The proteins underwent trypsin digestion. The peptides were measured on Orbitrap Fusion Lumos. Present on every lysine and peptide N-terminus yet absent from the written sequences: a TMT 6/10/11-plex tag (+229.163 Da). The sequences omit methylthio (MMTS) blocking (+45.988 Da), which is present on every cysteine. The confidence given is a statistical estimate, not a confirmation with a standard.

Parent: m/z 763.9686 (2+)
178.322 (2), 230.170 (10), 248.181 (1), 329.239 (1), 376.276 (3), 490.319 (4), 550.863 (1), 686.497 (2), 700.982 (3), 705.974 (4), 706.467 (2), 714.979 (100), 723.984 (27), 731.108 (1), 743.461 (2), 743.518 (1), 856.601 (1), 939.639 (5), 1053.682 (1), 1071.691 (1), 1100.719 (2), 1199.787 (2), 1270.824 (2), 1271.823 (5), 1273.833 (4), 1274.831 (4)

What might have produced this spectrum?
VKGLT[+79.9663]NK (confidence 99%)

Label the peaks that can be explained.
714.98: parent-H3PO4²⁺
230.17: cleaved tag
939.64: b5-H3PO4
490.32: y2
376.28: y1
686.50: b2
743.46: y5-H3PO4
1100.72: y6-H3PO4
550.86: y6-H3PO4²⁺
856.60: b4
329.24: b1
1053.68: b6-H3PO4
743.52: b3

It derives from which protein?
Titin (Ttn, A2ASS6), residues 15733 to 15739.

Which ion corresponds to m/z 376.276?
m/z 376.276 is assigned as y1, that is, the last residue (K), charge 1+.